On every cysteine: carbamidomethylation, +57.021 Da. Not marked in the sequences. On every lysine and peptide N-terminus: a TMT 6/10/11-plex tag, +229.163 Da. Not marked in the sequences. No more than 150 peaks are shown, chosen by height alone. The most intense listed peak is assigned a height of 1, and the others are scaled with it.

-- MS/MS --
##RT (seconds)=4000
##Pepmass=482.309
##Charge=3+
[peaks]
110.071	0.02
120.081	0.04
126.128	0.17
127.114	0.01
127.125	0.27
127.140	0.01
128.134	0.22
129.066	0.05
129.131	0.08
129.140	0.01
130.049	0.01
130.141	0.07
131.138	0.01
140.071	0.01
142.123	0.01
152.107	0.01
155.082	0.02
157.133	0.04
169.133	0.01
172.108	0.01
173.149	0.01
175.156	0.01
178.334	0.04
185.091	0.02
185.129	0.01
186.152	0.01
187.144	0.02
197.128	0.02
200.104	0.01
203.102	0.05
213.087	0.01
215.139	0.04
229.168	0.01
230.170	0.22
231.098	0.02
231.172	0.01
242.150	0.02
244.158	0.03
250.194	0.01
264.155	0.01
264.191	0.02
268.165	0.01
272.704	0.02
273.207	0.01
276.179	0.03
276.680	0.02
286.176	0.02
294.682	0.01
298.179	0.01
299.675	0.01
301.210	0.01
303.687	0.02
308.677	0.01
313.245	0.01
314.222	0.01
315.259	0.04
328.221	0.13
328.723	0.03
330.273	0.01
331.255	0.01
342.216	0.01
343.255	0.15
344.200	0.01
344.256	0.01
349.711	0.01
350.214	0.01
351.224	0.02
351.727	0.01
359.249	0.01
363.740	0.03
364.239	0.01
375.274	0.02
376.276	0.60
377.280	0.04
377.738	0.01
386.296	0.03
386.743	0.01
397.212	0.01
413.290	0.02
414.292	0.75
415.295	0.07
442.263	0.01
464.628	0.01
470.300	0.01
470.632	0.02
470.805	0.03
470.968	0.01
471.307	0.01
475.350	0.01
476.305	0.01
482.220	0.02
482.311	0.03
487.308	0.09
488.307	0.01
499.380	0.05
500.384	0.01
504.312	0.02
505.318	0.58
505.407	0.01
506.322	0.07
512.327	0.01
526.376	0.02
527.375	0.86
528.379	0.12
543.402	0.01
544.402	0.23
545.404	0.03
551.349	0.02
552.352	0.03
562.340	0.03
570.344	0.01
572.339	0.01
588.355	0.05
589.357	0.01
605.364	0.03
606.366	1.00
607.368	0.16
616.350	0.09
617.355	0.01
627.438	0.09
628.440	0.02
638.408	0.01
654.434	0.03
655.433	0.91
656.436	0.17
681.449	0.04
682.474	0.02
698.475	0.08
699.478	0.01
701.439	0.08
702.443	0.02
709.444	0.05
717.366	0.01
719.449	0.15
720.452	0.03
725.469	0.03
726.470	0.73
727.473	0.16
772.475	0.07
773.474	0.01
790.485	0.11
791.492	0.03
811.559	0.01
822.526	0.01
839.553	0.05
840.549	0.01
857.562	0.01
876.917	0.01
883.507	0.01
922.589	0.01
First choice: LALQALTEK (confident)
PTMs: only the fixed ones | Share of listed intensity explained: 85% | Bonds covered: 8 of 8 | Source protein: Cytoskeleton-associated protein 4 (CKAP4, Q07065) | Position in protein: 347-355 | Organism: Homo sapiens
Peak labels: y3 at 606.37, b4 at 655.43, b3 at 527.38, b2 at 414.29, b5 at 726.47, y1 at 376.28, y2 at 505.32, tag reporter at 127.13, tag reporter at 128.13, whole tag at 230.17, tag reporter at 126.13, b4 iso1 at 656.44, y3 iso1 at 607.37, b5 iso1 at 727.47, b1 at 343.26, y4 at 719.45, b3 iso1 at 528.38, y5 at 790.49, y2-18 at 487.31, a4 at 627.44, y4-18 at 701.44, a5 at 698.48, tag reporter at 129.13, y2 iso1 at 506.32, tag reporter at 130.14, b2 iso1 at 415.30, y5-18 at 772.48, internal TE-28 at 203.10, a3 at 499.38, y3-18 at 588.36, b6 at 839.55, b5-17 at 709.44, y1 iso1 at 377.28, a1 at 315.26, internal AL-28 at 157.13, internal LT at 215.14, y2-18^2+ at 244.16, a2 at 386.30, precursor^3+ at 482.31, y5 iso1 at 791.49, y4 iso1 at 720.45, internal LT-28 at 187.14, y4-18^2+ at 351.22, internal LQ at 242.15, a4 iso1 at 628.44, y4-18 iso1 at 702.44, y3^2+ at 303.69, internal ALT at 286.18, internal LT-18 at 197.13, internal TE at 231.10, internal ALT-18 at 268.17, y5-18 iso1 at 773.47, y5-18^2+ at 386.74, y3-18^2+ at 294.68, precursor-18^3+ at 476.31, internal TE-18 at 213.09, tag reporter at 131.14, b6 iso1 at 840.55, a5 iso1 at 699.48, y2-18 iso1 at 488.31, b7-18 at 922.59, internal AL at 185.13, whole tag iso1 at 231.17, b1 iso1 at 344.26, a6 at 811.56, internal QA-28 at 172.11, y1-17 at 359.25, b4-17 at 638.41, y4-18^2+ iso1 at 351.73, b6-17 at 822.53, y3-18 iso1 at 589.36, internal QA at 200.10, a3 iso1 at 500.38, tag reporter at 129.14

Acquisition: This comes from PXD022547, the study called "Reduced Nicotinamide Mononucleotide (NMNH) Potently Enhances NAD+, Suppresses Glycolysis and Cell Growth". The biological source of the sample is Homo sapiens. The sample: material: cultured cells. Protease: trypsin. MS/MS on Orbitrap Fusion Lumos, fragmentation by HCD.